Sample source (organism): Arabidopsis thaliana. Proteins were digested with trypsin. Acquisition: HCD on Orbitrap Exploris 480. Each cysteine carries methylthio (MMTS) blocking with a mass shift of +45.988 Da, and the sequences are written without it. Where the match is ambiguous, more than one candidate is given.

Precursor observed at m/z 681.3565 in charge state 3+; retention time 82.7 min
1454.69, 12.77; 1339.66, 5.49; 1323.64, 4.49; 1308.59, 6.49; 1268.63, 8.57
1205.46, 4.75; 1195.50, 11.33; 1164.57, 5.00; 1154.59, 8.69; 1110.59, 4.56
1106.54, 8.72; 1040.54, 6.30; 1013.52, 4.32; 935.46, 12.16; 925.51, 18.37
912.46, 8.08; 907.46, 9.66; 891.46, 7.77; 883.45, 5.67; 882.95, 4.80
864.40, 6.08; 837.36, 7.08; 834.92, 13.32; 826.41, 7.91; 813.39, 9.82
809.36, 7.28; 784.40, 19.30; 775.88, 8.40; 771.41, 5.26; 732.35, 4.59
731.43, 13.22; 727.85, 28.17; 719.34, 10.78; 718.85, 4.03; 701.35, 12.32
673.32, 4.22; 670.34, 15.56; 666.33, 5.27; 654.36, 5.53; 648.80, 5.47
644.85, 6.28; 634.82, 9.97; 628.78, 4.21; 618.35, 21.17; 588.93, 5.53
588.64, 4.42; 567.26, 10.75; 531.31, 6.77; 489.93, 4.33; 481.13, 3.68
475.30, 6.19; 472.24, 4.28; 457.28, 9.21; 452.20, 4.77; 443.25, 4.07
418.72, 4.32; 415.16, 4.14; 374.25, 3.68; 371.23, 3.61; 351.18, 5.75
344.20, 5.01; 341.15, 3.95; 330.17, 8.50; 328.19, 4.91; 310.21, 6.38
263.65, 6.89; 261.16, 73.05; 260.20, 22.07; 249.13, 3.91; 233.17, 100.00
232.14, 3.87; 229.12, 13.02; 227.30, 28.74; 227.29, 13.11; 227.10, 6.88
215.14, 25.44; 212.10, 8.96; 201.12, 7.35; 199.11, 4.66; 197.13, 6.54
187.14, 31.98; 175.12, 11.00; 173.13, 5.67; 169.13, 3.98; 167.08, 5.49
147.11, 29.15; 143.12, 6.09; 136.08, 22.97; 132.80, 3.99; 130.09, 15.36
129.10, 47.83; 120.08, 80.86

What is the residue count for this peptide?
19 residues.

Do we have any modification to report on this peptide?
No, none to report.

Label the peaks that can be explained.
y1 (147.11), y2 (260.20), y5 (531.31), y6 (618.35), y7 (731.43), y9 (925.51), y10 (1040.54), y11 (1154.59), y12 (1268.63), y12(2+) (634.82), y13 (1339.66), y13(2+) (670.34), y14 (1454.69), y14(2+) (727.85), y15(2+) (784.40), y16(2+) (834.92), y17(2+) (891.46), b2 (261.16), b3 (374.25), b4 (475.30), y1-H2O (129.10), y1-NH3 (130.09), y3-H2O (371.23), y4-NH3 (443.25), y14-H2O(2+) (718.85), y14-NH3(2+) (719.34), y15-NH3(2+) (775.88), y16-NH3(2+) (826.41), y17-NH3(2+) (882.95), b4-H2O (457.28), a2 (233.17), internal LS-CO (173.13), internal LT-CO (187.14), internal LT-H2O (197.13), internal LS (201.12), internal LT (215.14), internal ID (229.12), internal TID (330.17), internal DANN (415.16), imm(F) (120.08), y17-NH3(2+)+i (883.45)

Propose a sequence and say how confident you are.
{"LFLTIDANNDGHLSAAELK": "99%"}

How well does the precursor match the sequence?
Expected m/z 681.3566; deviation -0.2 ppm.

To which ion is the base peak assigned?
m/z 233.17, ion a2, the first 2 residues (LF), charge 1+, minus CO.

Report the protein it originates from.
Sodium/calcium exchanger NCL (NCL, Q8L636), residues 307 to 325; number of other genes with the same peptide: 1.

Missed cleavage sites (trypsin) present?
The peptide contains none.